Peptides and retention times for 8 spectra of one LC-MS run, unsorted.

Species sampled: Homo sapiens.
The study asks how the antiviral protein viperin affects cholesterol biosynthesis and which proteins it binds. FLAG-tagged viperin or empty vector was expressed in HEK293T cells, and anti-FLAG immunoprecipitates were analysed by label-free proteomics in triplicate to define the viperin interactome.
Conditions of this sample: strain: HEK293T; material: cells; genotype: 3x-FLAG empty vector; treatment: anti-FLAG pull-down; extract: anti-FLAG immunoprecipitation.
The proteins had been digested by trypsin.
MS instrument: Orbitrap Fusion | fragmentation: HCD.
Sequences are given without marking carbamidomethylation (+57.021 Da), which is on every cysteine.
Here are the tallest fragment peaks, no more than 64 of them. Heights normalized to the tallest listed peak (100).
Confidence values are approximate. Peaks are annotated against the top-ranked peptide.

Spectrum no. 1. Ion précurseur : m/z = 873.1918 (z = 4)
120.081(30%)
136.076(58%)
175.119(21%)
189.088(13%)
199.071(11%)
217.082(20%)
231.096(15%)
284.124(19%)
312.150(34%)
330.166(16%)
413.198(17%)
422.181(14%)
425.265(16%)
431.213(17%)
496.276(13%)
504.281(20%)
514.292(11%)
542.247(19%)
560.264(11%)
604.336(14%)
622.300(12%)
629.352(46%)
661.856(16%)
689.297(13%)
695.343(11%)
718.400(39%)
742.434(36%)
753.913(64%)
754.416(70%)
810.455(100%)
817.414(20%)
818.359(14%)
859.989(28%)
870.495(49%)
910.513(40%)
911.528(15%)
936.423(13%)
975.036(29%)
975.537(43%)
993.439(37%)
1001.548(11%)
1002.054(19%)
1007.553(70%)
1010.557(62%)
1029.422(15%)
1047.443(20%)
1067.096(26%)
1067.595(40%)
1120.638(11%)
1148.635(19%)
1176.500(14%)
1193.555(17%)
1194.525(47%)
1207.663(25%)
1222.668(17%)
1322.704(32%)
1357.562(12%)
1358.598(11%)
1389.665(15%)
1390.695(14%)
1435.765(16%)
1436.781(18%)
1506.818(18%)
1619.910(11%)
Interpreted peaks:
175.119	y1 +R
425.265	y3 +IH
629.352	y5 +GF
742.434	y6 +L
870.495	y7 +Q
1007.553	y8 +H
504.281	y8++
1120.638	y9 +I
1207.663	y10 +S
604.336	y10++
1322.704	y11 +D
661.856	y11++
1435.765	y12 +I
718.400	y12++
1506.818	y13 +A
753.913	y13++
1619.910	y14 +L
810.455	y14++
859.989	y15++ +V
910.513	y16++ +T
975.036	y17++ +E
1010.557	y18++ +A
1067.096	y19++ +I
1148.635	y20++ +Y
217.082	b2 +DT
330.166	b3 +L
431.213	b4 +T
560.264	b5 +E
689.297	b6 +E
1047.443	b9 +ETQ
1194.525	b10 +F
1357.562	b11 +Y
1001.548	y18-H2O++
1002.054	y18-NH3++
199.071	b2-H2O
312.150	b3-H2O
413.198	b4-H2O
542.247	b5-H2O
1029.422	b9-H2O
1176.500	b10-H2O
189.088	a2
231.096	TE internal
120.081	immonium F
136.076	immonium Y
754.416	y13++ 13C
975.537	y17++ 13C
1067.595	y19++ 13C
Candidates:
1. DTLTEEETQFYIAETVLAIDSIHQLGFIHR - 99%
Eluted at 146.8 min

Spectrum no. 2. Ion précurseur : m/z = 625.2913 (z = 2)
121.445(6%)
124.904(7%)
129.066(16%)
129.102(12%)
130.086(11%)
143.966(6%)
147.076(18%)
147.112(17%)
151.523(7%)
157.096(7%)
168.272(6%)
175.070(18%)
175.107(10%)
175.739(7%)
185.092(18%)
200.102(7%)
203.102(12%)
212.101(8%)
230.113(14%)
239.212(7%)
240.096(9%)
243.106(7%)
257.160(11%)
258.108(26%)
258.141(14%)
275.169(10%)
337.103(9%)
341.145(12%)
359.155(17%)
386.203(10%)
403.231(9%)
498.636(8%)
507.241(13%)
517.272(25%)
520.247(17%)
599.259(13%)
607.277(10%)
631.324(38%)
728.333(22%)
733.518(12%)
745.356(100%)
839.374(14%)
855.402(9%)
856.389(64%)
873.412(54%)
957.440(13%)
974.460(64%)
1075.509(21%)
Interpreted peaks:
147.112	y1 +K
275.169	y2 +Q
403.231	y3 +Q
517.272	y4 +N
745.356	y6 +NN
873.412	y7 +Q
974.460	y8 +T
1075.509	y9 +T
175.070	b2 +SS
129.102	y1-H2O
130.086	y1-NH3
257.160	y2-H2O
258.141	y2-NH3
386.203	y3-NH3
728.333	y6-NH3
856.389	y7-NH3
957.440	y8-NH3
258.108	b3-H2O
359.155	b4-H2O
147.076	a2
175.107	TT-CO internal
185.092	TT-H2O internal
203.102	TT internal
212.101	TQ-H2O internal
230.113	TQ internal
243.106	QN internal
Candidates:
1. SSTTQNNNQQK - 99%
Eluted at 22.8 min

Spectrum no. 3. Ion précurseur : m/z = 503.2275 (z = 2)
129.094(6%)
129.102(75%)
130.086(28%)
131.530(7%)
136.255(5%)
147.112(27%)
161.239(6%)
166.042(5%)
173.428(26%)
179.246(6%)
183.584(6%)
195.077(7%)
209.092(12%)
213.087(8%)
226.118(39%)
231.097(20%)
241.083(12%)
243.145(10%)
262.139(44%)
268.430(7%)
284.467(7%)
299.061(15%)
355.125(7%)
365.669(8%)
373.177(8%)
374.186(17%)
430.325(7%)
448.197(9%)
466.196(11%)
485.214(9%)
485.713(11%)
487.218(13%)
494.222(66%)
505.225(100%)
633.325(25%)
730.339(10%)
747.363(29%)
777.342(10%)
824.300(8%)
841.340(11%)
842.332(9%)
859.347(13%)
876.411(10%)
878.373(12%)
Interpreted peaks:
147.112	y1 +K
262.139	y2 +D
448.197	y4 +GE
505.225	y5 +G
633.325	y6 +K
747.363	y7 +N
374.186	y7++
876.411	y8 +E
859.347	b8
129.102	y1-H2O
130.086	y1-NH3
373.177	y3-H2O
487.218	y5-H2O
730.339	y7-NH3
365.669	y7-NH3++
241.083	b2-H2O
355.125	b3-H2O
841.340	b8-H2O
842.332	b8-NH3
231.097	a2
494.222	precursor-H2O++
243.145	NK internal
Candidates:
1. EENKGGEDK - 99%
Eluted at 21.7 min

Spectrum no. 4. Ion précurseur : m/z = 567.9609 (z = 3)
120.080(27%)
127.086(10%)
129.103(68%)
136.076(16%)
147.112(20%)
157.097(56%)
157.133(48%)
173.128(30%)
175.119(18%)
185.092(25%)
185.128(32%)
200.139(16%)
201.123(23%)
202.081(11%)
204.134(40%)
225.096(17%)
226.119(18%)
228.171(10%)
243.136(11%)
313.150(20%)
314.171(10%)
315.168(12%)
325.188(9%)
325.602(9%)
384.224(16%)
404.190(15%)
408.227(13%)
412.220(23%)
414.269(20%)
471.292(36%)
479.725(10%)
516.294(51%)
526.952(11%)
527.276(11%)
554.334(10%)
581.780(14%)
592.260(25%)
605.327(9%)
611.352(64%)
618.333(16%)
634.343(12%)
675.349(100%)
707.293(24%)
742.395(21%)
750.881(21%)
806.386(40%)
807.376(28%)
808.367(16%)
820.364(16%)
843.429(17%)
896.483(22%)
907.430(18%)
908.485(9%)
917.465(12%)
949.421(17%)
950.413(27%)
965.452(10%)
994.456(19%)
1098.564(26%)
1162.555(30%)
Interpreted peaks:
147.112	y1 +K
204.134	y2 +G
414.269	y4 +PL
471.292	y5 +G
618.333	y6 +M(ox)
675.349	y7 +G
806.386	y8 +M
907.430	y9 +T
994.456	y10 +S
1162.555	y12 +PA
581.780	y12++
185.092	b2 +SP
313.150	b3 +Q
412.220	b4 +V
896.483	b9
129.103	y1-H2O
611.352	y7-CH4SO
742.395	y8-CH4SO
1098.564	y12-CH4SO
750.881	y15-NH3++
157.097	a2
384.224	a4
325.188	PQV internal
Candidates:
1. SPQVKPASTMGM(ox)GPLGK - 99%
Eluted at 55.4 min

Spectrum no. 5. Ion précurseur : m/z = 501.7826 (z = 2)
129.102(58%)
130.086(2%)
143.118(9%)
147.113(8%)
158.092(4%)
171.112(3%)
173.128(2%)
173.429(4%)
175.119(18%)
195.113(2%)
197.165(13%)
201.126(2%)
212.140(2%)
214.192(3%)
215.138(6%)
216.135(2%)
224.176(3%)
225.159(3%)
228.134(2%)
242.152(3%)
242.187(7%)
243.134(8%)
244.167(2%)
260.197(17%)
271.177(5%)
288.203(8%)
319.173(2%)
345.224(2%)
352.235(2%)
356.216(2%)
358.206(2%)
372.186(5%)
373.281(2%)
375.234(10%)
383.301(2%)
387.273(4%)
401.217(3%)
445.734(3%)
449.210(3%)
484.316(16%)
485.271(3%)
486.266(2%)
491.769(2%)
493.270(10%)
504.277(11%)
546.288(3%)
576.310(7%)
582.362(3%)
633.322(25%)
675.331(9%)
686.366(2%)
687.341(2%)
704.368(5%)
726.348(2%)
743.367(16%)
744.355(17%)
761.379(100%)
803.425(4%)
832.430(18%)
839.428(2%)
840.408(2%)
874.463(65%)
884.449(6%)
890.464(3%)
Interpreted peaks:
175.119	y1 +R
288.203	y2 +L
375.234	y3 +S
504.277	y4 +E
633.322	y5 +E
761.379	y6 +Q
874.463	y7 +I
242.187	b2 +KI
158.092	y1-NH3
271.177	y2-NH3
358.206	y3-NH3
486.266	y4-H2O
743.367	y6-H2O
744.355	y6-NH3
372.186	y6-H2O++
224.176	b2-H2O
225.159	b2-NH3
352.235	b3-H2O
214.192	a2
493.270	precursor-NH3++
242.152	IQ internal
Candidates:
1. KIQEESLR - 99%
Eluted at 35.4 min

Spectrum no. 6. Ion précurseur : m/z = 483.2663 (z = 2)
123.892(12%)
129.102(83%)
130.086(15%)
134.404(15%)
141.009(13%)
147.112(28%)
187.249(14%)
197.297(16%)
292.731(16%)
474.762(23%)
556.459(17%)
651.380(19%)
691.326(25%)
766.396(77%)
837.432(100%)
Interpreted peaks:
147.112	y1 +K
766.396	y7
837.432	y8 +A
691.326	b7
129.102	y1-H2O
130.086	y1-NH3
Candidates:
1. KADSSTTKK - 99%
Eluted at 20.8 min

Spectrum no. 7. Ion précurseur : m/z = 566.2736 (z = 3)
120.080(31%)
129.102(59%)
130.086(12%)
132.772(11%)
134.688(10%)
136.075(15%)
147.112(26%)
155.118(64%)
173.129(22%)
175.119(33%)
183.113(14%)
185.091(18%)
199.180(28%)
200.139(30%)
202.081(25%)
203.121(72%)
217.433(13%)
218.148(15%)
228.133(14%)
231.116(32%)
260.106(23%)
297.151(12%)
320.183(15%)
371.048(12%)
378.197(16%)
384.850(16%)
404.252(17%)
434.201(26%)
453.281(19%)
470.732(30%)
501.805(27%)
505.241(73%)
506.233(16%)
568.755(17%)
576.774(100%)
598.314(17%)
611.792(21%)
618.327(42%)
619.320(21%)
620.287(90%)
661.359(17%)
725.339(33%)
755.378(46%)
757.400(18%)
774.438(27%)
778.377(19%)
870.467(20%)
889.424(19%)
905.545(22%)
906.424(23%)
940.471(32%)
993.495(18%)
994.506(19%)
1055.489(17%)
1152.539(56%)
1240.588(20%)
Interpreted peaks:
175.119	y1 +R
434.201	y4 +SGD
505.241	y5 +A
618.327	y6 +L
755.378	y7 +H
378.197	y7++
940.471	y9 +GQ
470.732	y9++
1055.489	y10 +D
1152.539	y11 +P
576.774	y11++
620.287	y12++ +S
231.116	b2 +VM
725.339	y14-NH3++
203.121	a2
185.091	SP internal
200.139	QV-CO internal
228.133	QV internal
260.106	MQ internal
Candidates:
1. VMQVSPDGQHLASGDR - 99%
Eluted at 55.3 min

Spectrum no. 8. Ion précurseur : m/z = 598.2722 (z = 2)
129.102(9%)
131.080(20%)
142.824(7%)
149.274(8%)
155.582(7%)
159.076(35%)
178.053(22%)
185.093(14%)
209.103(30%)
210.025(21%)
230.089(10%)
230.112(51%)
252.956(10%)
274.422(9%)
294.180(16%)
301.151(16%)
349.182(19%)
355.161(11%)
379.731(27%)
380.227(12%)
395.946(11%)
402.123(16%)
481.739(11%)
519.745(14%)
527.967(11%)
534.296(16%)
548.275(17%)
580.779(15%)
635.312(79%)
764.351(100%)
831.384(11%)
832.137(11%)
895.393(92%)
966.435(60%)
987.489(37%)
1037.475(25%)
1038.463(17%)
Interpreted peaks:
349.182	y3 +SSR
548.275	y5 +AQ
635.312	y6 +S
764.351	y7 +E
895.393	y8 +M
966.435	y9 +A
1037.475	y10 +A
159.076	b2 +SA
230.112	b3 +A
301.151	b4 +A
131.080	a2
Candidates:
1. SAAAMESAQSSR - 99%
Eluted at 34.1 min